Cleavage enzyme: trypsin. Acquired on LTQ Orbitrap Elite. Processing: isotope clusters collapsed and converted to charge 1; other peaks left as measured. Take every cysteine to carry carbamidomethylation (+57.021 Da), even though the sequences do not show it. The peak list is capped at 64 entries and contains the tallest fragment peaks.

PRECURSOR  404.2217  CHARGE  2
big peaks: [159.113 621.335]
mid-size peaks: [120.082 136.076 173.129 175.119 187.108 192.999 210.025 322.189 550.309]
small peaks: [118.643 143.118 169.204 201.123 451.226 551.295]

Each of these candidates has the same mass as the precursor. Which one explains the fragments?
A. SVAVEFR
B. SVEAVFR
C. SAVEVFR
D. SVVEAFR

The answer is SVAVEFR, option A. Matched b and y ions per candidate: 6 for A, 4 for B, 3 for C and 4 for D.

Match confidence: high
Ion assignments: 175.119 y1; 322.189 y2; 451.226 y3; 550.309 y4; 621.335 y5; 187.108 b2; 159.113 a2; 120.082 imm F